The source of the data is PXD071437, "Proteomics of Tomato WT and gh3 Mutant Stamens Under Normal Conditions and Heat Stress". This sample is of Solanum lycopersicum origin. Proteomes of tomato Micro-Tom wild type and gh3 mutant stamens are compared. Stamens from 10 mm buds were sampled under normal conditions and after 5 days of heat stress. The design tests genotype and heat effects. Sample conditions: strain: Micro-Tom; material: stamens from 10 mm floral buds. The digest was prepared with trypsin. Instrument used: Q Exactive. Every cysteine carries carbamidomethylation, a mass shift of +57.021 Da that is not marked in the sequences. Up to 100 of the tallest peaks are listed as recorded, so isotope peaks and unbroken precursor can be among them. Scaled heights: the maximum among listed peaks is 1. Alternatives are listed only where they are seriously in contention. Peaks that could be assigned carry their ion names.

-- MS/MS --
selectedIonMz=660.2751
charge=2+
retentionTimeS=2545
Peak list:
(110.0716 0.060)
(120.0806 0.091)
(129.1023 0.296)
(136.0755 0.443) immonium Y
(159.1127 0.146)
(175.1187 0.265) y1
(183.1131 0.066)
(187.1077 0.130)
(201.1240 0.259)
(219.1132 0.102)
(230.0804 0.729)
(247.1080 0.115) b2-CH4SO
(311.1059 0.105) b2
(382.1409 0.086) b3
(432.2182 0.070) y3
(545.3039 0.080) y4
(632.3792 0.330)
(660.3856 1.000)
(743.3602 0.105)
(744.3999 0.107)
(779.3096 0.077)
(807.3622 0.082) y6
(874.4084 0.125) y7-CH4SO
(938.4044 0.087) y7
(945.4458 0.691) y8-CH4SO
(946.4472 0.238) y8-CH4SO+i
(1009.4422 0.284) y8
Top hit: YM(+15.99)AMM(+15.99)DLQER
Chance of being right: 95%
Elemental formula: C53H86N14O19S3
Calculated monoisotopic mass: 1318.5356 Da
Precursor error: +0.1 ppm
Matched intensity: 43%
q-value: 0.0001
Observed mass: 1318.536 Da
Order not shown by the fragments: Y1-M2, M5-D6, Q8-E9